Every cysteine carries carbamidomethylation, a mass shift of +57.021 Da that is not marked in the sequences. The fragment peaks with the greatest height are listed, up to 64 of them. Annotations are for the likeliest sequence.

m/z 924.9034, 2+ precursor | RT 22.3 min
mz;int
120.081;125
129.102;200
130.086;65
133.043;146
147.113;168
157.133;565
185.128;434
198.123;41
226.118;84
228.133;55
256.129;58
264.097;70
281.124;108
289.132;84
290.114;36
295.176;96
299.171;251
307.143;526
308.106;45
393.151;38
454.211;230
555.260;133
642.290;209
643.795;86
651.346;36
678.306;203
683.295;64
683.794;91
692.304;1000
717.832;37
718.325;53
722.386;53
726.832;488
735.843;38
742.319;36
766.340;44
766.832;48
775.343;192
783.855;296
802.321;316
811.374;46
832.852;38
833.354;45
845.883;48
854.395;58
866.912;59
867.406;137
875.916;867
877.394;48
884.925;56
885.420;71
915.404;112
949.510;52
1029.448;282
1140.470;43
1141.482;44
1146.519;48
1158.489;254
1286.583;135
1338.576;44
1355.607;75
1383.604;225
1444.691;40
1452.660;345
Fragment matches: {"147.113": "y1 +K", "307.143": "y2 +C", "454.211": "y3 +F", "555.260": "y4 +T", "642.290": "y5 +S", "802.321": "y6 +C", "915.404": "y7 +L", "1029.448": "y8 +N", "1158.489": "y9 +E", "1286.583": "y10 +K", "643.795": "y10²⁺", "185.128": "b2 +AI", "299.171": "b3 +N", "129.102": "y1-H2O", "130.086": "y1-NH3", "289.132": "y2-H2O", "290.114": "y2-NH3", "1140.470": "y9-H2O", "1355.607": "y11-H3PO4", "678.306": "y11-H3PO4²⁺", "1452.660": "y12-H3PO4", "726.832": "y12-H3PO4²⁺", "783.855": "y13-H3PO4²⁺", "722.386": "b7-H3PO4", "949.510": "b9-H3PO4", "1444.691": "b13-H3PO4", "157.133": "a2", "875.916": "p-H3PO4²⁺", "228.133": "int. IN", "308.106": "int. FC", "393.151": "int. PS(ph)K", "120.081": "imm(F)", "133.043": "imm(C(cam))", "1141.482": "y9-H2O isotope"}
Candidates:
1) AINPS(ph)KENLCSTFCK - 0.99
Modified residues: phosphorylation on S5; Molecular formula: C74H122N21O28PS2; Matched intensity: 70%; Cleavages seen: 12 of 14; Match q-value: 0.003; Organism: Bos taurus; Peptide ends: one end was not made by the enzyme; Residues the ladder does not order: A1-I2, P4-S5

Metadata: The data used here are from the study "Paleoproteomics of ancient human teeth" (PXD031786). The analysed material came from Homo sapiens. Sample details: material: ancient tooth. The digesting enzyme was trypsin. Acquisition instrument: Orbitrap Exploris 480.